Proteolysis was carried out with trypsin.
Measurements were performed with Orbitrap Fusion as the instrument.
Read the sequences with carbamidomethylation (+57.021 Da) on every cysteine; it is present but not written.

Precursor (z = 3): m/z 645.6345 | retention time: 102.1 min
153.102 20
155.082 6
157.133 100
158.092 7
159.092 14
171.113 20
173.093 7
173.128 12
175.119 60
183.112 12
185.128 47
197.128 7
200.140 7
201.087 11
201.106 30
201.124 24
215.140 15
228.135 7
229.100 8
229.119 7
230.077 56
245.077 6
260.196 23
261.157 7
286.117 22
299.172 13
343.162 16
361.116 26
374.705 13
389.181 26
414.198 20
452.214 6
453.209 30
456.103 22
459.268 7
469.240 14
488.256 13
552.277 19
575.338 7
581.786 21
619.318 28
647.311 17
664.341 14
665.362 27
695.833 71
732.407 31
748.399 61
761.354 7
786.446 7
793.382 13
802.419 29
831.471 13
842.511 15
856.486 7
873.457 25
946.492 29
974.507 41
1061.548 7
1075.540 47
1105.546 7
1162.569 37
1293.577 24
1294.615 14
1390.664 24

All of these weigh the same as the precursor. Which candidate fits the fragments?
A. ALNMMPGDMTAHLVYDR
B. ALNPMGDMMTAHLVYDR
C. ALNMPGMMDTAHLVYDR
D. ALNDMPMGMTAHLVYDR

Candidate D, ALNDMPMGMTAHLVYDR.

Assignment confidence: high, 99%
Annotation:
m/z 155.082: internal TA-H2O
m/z 157.133: a2
m/z 158.092: y1-NH3
m/z 173.093: internal TA
m/z 175.119: y1
m/z 185.128: b2
m/z 200.140: internal LN-CO
m/z 201.106: internal MP-CO
m/z 228.135: internal LN
m/z 229.100: internal MP
m/z 230.077: internal ND
m/z 299.172: b3
m/z 343.162: internal LND
m/z 361.116: internal NDM
m/z 414.198: b4
m/z 453.209: y3
m/z 552.277: y4
m/z 581.786: y10^2
m/z 647.311: y11^2
m/z 665.362: y5
m/z 695.833: y12^2
m/z 761.354: y13^2
m/z 802.419: y6
m/z 873.457: y7
m/z 974.507: y8
m/z 1105.546: y9
m/z 1162.569: y10
m/z 1390.664: y12